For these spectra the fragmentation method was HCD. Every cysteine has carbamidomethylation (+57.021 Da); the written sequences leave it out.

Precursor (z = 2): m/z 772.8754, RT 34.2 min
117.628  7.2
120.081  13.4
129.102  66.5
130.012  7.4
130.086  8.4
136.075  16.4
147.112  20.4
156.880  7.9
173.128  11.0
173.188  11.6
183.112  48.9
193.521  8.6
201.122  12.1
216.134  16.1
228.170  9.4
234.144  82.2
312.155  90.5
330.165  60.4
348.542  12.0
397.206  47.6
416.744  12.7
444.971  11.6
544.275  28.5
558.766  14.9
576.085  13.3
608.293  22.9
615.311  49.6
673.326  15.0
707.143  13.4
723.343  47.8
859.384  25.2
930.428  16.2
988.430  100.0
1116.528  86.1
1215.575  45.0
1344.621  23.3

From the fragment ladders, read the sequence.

The uncharged mass of the precursor at m/z 772.8754 (2+) is 1543.736 Da.

Start at 19.018 (water plus a proton) and follow the y series from the C-terminus:
y1 147.112: +128.094 = K
y2 234.144: +87.032 = S
y3 397.206: +163.062 = Y
y4 544.275: +147.069 = F
y5 615.311: +71.036 = A
y7 859.384: +244.073 = a gap consistent with D + E, or M(+15.99) + P
y8 988.430: +129.046 = E
y9 1116.528: +128.098 = K
y11 1344.621: +228.093 = a gap consistent with D + L/I, or E + V, or M + P, or N + N
Between the last y ion and the whole peptide (MH+): 200.12 = a gap consistent with L/I + S, or T + V

b series, N-terminal residue first, counted from a proton (1.007):
b2 201.122: +200.115 = a gap consistent with L/I + S, or T + V
b3 330.165: +129.043 = E
b? 930.428: +600.263 = an open gap

Joining the ladders at b 330.165 and y 1116.528: 99.06 = V

Sequence with mass gaps: [gap 200.115]EVKE[gap 244.073]AFYSK.

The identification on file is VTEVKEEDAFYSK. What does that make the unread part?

VT weighs 200.116, for the gap of 200.115.
ED weighs 244.070, for the gap of 244.073.
The peptide's calculated mass is 1543.741 Da.

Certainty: 0.99
Identified fragments: 147.112 y1, 234.144 y2, 397.206 y3, 544.275 y4, 615.311 y5, 859.384 y7, 988.430 y8, 1116.528 y9, 558.766 y9 2+, 1215.575 y10, 608.293 y10 2+, 1344.621 y11, 723.343 y12 2+, 201.122 b2, 330.165 b3, 930.428 b8, 129.102 y1-H2O, 130.086 y1-NH3, 216.134 y2-H2O, 183.112 b2-H2O, 312.155 b3-H2O, 173.128 a2, 228.170 internal-VK, 120.081 immonium F, 136.075 immonium Y